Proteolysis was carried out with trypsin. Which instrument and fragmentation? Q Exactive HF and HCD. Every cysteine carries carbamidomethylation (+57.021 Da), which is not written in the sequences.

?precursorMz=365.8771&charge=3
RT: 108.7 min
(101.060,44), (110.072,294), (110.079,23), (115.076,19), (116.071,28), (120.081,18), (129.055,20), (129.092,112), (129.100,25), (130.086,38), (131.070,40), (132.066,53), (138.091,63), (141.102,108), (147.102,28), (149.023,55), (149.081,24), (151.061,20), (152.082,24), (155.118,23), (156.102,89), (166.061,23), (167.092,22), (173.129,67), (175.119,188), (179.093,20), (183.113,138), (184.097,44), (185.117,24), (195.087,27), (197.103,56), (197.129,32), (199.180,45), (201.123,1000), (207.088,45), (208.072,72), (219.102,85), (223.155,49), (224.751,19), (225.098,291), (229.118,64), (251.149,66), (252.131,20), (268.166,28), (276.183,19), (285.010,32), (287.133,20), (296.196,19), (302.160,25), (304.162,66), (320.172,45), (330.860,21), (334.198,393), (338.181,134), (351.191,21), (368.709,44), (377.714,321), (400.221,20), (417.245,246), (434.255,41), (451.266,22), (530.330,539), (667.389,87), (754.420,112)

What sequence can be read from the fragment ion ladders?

With m/z 365.8771 and charge 3+, the precursor has a neutral mass of 1094.609 Da.

Starting from water plus a proton (19.018), the y series reads from the C-terminus:
y1 175.119: +156.101 = R
y2 304.162: +129.043 = E
y3 417.245: +113.083 = L/I
y4 530.330: +113.085 = L/I
y5 667.389: +137.059 = H
y6 754.420: +87.031 = S
From the last y ion to the whole peptide (MH+): 341.20 = a gap (residues unknown)

Result: {341.20}SHLLER, incomplete where a mass is shown. Each L may be isoleucine.

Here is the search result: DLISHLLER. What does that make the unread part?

DLI accounts for the 341.20 gap (calc. 341.195).
Peptide mass: 1094.608 Da (calculated).

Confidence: confident
Labelled peaks:
imm(H): 110.07
y1: 175.12
int(SH-CO): 197.10
a2: 201.12
int(SH-H2O): 207.09
int(HL-CO): 223.16
int(SH): 225.10
b2: 229.12
int(HL): 251.15
y2-NH3: 287.13
y2: 304.16
int(ISH-H2O): 320.17
y5²⁺: 334.20
int(ISH): 338.18
y6-H2O²⁺: 368.71
y6²⁺: 377.71
y3-NH3: 400.22
y3: 417.25
y7²⁺: 434.26
int(LISH): 451.27
y4: 530.33
y5: 667.39
y6: 754.42